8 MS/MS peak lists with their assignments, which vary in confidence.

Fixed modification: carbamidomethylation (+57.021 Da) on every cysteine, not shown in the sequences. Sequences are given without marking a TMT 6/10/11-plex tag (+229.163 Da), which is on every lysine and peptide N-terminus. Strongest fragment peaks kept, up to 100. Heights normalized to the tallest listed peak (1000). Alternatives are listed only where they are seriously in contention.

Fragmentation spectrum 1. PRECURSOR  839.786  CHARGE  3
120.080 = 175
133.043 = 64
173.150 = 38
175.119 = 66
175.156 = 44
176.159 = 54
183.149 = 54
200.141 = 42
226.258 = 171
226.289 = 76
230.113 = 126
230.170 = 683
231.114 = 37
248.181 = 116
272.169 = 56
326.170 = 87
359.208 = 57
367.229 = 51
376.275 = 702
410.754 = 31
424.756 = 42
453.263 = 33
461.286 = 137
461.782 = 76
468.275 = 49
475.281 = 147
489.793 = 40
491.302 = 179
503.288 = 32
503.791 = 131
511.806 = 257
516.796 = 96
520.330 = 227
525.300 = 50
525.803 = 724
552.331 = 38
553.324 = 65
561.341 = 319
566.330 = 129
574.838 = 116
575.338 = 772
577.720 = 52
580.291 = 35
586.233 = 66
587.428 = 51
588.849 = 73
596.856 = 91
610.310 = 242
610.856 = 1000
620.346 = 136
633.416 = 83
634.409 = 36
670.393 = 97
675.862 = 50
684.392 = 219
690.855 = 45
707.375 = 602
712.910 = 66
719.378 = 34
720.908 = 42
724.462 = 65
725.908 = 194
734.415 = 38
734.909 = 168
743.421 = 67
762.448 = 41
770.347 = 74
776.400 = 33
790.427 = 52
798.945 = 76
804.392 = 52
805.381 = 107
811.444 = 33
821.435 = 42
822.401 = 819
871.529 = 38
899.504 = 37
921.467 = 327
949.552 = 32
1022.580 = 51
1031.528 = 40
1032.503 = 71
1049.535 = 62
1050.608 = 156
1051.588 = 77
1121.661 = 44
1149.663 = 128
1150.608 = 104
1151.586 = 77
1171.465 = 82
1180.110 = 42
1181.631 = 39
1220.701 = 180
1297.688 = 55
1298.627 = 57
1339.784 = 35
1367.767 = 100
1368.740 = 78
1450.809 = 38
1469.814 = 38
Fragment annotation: 120.080 is F immonium; 133.043 is C(cam) immonium; 230.113 is int(TQ); 230.170 is whole tag; 376.275 is y1; 424.756 is b3++; 475.281 is b4++; 491.302 is y2; 516.796 is b5-H2O++; 525.803 is b5++; 566.330 is b6-H2O++; 575.338 is b6++; 587.428 is b1; 610.856 is b7++; 620.346 is y3; 684.392 is b8++; 707.375 is y4; 725.908 is b9-H2O++; 734.909 is b9++; 776.400 is y12-NH3++; 790.427 is b10-NH3++; 798.945 is b10++; 804.392 is y5-H2O; 805.381 is y5-NH3; 822.401 is y5; 921.467 is y6; 949.552 is b4; 1031.528 is y7-H2O; 1032.503 is y7-NH3; 1049.535 is y7; 1050.608 is b5; 1149.663 is b6; 1220.701 is b7; 1339.784 is a8; 1367.767 is b8; 1450.809 is b9-H2O
Proposed peptide: KTCTTVAFTQVN[+0.9840]SEDK
Confidence: 99%
Runners-up: none
PTMs: deamidation on N12
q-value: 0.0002
Stretches of unproven order: T2-C3

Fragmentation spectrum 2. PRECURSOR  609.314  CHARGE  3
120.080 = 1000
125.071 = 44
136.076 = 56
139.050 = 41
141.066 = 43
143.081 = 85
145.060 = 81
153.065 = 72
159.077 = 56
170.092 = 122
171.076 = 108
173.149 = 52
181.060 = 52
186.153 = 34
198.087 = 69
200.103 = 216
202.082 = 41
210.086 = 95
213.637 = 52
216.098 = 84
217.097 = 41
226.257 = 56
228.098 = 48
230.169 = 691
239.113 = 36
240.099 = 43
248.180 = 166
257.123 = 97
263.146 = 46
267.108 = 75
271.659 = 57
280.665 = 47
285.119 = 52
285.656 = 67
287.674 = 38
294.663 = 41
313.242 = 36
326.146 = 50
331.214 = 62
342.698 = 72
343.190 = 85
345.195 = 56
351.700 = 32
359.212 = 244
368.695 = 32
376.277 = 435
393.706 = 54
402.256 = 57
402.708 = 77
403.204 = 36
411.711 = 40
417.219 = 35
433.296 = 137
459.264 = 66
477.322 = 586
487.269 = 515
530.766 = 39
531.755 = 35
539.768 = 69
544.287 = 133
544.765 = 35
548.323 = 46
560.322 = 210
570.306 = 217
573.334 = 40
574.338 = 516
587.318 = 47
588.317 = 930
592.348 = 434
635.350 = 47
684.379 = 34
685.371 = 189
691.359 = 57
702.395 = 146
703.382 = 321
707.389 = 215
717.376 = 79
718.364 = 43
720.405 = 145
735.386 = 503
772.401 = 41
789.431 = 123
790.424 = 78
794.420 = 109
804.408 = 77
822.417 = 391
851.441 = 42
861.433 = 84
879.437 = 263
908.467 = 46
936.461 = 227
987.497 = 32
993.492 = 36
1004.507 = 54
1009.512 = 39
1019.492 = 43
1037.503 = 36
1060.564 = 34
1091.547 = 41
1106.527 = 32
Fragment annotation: -
Proposed peptide: unidentified

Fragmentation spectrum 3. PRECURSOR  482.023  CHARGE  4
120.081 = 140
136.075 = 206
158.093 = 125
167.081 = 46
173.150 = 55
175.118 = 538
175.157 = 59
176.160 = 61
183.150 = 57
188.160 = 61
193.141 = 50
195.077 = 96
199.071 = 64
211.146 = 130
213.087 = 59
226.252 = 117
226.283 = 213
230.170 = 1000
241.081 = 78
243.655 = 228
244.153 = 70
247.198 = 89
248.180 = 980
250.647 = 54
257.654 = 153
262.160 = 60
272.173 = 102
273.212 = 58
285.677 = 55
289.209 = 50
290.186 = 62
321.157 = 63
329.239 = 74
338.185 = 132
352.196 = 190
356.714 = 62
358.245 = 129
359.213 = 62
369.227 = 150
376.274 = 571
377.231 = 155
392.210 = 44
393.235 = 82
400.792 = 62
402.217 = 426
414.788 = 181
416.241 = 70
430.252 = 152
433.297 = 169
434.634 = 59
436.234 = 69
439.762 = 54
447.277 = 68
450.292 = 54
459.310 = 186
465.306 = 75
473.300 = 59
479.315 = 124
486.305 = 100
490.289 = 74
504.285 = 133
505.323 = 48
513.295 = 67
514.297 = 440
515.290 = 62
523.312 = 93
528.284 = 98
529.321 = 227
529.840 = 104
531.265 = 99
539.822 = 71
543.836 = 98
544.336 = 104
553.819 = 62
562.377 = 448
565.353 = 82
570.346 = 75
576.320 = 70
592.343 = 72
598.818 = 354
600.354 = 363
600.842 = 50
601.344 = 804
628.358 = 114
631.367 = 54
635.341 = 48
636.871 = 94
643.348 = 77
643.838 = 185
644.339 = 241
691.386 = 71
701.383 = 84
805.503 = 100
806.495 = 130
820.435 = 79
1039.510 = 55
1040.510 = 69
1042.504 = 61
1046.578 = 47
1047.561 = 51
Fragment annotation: 230.170 is whole tag; 262.160 is y2++; 358.245 is b2++; 376.274 is y1; 414.788 is b3++; 459.310 is y2-CH4SO; 479.315 is b4++; 523.312 is y2; 543.836 is b5++; 544.336 is b5++ M+1; 592.343 is b6-H2O++; 601.344 is b6++; 628.358 is b7-NH3++; 636.871 is b7++; 701.383 is b8++
Proposed peptide: QKLEEDAEM[+15.9949]K selected as M+1
Confidence: 99%
Runners-up: none
PTMs: oxidation on M9
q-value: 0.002
Stretches of unproven order: Q1-K2

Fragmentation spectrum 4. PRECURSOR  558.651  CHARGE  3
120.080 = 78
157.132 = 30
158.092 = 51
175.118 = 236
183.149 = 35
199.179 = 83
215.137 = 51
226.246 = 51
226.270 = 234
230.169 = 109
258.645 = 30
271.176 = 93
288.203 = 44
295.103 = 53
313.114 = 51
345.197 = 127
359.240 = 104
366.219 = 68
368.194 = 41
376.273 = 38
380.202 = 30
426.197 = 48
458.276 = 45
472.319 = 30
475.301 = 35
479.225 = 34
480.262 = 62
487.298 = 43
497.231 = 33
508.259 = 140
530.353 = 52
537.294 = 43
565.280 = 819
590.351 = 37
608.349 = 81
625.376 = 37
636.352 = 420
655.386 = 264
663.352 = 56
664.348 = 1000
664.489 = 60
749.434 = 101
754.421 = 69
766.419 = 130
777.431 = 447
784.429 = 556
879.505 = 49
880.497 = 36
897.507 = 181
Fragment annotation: 158.092 is y1-NH3; 175.118 is y1; 230.169 is whole tag; 271.176 is y2-NH3; 288.203 is y2; 313.114 is int(EGS[-18.0106]G); 345.197 is b1; 359.240 is y3; 472.319 is y4; 480.262 is a2; 508.259 is b2; 565.280 is b3; 636.352 is a4; 655.386 is y7; 664.348 is b4; 749.434 is a5; 766.419 is y8-H2O; 777.431 is b5; 784.429 is y8; 879.505 is y9-H2O; 897.507 is y9
Proposed peptide: DYGVLLEGS[-18.0106]GLALR
Confidence: 85%
Runners-up: none
PTMs: dehydration on S9
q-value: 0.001
Stretches of unproven order: G8-G10

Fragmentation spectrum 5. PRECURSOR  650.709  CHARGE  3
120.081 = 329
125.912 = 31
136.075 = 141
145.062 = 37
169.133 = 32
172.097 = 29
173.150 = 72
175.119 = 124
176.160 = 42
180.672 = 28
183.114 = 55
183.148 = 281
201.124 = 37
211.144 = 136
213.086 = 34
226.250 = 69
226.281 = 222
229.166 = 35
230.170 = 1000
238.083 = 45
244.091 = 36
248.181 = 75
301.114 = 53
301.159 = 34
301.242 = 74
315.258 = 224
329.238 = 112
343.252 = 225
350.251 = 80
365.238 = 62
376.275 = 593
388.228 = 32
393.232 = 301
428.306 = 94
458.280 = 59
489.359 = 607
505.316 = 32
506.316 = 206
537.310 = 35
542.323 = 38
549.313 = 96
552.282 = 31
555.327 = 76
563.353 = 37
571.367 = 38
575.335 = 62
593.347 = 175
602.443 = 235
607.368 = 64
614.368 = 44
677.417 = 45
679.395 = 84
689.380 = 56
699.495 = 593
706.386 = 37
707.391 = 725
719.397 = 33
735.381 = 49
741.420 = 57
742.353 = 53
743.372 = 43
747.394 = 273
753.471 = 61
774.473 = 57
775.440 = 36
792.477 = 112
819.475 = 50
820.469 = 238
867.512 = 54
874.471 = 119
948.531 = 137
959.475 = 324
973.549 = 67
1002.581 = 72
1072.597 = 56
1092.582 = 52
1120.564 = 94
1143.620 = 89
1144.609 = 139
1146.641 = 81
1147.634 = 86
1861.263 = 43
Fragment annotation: 136.075 is Y immonium; 183.114 is int(LS-H2O); 183.148 is int(PL-CO); 201.124 is int(LS); 211.144 is int(PL); 230.170 is whole tag; 244.091 is int(QN[+0.9840]); 301.114 is int(QN[+0.9840]G); 350.251 is y4++; 365.238 is a1; 376.275 is y1; 393.232 is b1; 489.359 is y2; 506.316 is b2; 575.335 is b3-H2O; 593.347 is b3; 602.443 is y3; 679.395 is a4; 689.380 is b4-H2O; 699.495 is y4; 707.391 is b4; 792.477 is a5; 820.469 is b5; 948.531 is b6; 1002.581 is y7
Proposed peptide: YLSNLQN[+0.9840]GMPLLK
Confidence: 98%
Runners-up: none
PTMs: deamidation on N7
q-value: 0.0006
Stretches of unproven order: N7-M9

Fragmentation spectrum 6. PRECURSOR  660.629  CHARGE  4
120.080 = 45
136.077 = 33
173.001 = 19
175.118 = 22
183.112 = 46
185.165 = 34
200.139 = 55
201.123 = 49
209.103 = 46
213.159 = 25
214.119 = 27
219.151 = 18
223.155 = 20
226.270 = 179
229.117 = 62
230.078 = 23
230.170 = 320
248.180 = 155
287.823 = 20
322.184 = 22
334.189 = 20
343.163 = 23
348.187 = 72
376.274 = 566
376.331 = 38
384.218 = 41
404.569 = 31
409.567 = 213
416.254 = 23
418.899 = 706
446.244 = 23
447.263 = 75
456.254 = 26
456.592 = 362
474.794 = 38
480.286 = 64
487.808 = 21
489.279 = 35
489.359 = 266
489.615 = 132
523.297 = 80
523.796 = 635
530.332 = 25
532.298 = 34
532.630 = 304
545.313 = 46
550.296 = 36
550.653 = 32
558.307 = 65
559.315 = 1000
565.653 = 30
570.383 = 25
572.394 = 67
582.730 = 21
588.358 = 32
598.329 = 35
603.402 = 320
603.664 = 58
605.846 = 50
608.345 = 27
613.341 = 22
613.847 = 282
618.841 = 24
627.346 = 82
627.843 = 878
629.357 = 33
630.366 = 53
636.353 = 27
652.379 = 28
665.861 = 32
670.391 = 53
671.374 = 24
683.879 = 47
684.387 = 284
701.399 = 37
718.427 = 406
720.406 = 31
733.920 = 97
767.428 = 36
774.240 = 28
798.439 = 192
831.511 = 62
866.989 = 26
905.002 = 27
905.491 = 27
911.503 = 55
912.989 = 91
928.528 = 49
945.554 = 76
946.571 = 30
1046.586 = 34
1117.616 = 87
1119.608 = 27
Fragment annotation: 185.165 is int(LV-CO); 201.123 is int(VE-CO); 209.103 is int(AH); 213.159 is int(LV); 214.119 is int(VN); 229.117 is int(VE); 230.078 is int(ND); 230.170 is whole tag; 322.184 is int(AHL); 343.163 is int(EVN); 376.274 is y1; 418.899 is b7+++; 456.592 is b8+++; 489.359 is y2; 489.615 is b9+++; 523.796 is b5++; 532.630 is b10+++; 559.315 is b6++; 565.653 is b11+++; 603.402 is y3; 603.664 is b12+++; 618.841 is b7-H2O++; 627.843 is b7++; 684.387 is b8++; 701.399 is y4-NH3; 718.427 is y4; 733.920 is b9++; 798.439 is b10++; 831.511 is y5; 905.002 is b12++; 928.528 is y6-NH3; 945.554 is y6; 1046.586 is b5; 1117.616 is b6
Proposed peptide: TKENDAHLVEVNLN[+0.9840]NIK
Confidence: 95%
Runners-up: none
PTMs: deamidation on N14
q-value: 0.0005
Stretches of unproven order: T1-D5

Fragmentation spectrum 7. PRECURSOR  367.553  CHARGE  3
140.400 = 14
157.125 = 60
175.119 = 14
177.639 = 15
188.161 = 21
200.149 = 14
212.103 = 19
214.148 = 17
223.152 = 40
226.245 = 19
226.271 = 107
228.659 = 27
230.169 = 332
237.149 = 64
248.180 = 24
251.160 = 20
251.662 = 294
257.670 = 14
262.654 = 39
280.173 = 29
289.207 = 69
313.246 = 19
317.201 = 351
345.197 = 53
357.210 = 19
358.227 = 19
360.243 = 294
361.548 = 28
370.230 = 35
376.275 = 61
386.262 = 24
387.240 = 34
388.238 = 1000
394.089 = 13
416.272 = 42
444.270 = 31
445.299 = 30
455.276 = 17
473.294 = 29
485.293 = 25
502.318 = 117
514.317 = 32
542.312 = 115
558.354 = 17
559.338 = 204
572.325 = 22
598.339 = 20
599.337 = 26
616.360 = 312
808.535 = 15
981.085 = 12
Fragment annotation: 212.103 is int(PGG); 214.148 is y2-H2O++; 223.152 is y2++; 230.169 is whole tag; 251.662 is y3++; 280.173 is y4++; 289.207 is a1; 317.201 is b1; 357.210 is y6++; 360.243 is a2; 361.548 is p-H2O+++; 370.230 is b2-H2O; 376.275 is y1; 388.238 is b2; 445.299 is y2; 485.293 is b3; 502.318 is y3; 514.317 is a4; 542.312 is b4; 559.338 is y4; 599.337 is b5; 616.360 is y5
Proposed peptide: SAPGGGS[-18.0106]K
Confidence: 90%
Runners-up: none
PTMs: dehydration on S7
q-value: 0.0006
Stretches of unproven order: none

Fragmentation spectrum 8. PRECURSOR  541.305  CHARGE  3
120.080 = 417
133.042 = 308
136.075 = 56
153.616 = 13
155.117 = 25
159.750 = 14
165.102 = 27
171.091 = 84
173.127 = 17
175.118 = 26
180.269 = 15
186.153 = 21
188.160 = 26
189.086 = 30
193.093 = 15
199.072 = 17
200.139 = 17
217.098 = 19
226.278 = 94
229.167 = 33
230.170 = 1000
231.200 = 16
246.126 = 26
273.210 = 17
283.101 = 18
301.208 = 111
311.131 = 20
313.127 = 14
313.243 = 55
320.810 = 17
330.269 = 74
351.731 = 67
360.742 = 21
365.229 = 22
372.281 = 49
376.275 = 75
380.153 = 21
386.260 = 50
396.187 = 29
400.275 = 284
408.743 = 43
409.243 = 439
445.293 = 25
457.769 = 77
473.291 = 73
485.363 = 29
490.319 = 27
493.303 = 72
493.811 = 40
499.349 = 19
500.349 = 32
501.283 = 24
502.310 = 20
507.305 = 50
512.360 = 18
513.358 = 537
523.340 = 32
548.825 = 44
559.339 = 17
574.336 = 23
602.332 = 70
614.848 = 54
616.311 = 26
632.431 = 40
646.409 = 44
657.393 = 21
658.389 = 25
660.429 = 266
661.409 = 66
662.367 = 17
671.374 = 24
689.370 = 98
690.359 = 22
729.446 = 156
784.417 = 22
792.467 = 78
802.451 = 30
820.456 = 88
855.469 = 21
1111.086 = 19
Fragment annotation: 120.080 is F immonium; 133.042 is C(cam) immonium; 230.170 is whole tag; 273.210 is a1; 301.208 is b1; 372.281 is a2; 376.275 is y1; 400.275 is b2; 473.291 is y2; 485.363 is a3; 513.358 is b3; 602.332 is y3; 632.431 is a4; 660.429 is b4; 689.370 is y4; 792.467 is a5; 802.451 is y5; 820.456 is b5
Proposed peptide: AVLFCLSED[-18.0106]K
Confidence: 75%
Runners-up: AVLFCLS[-18.0106]EDK - 5%; AVLFCLSE[-18.0106]DK - 5%
The fragments leave the site open.

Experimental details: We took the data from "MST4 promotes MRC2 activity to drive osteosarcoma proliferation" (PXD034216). The sample originates from Homo sapiens. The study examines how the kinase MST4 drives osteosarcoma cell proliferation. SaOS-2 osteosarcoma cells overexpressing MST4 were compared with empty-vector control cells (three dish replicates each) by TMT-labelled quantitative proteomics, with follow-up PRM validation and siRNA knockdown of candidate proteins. Peptides were generated by digestion with trypsin. Instrument: Orbitrap Fusion (fragmentation by HCD).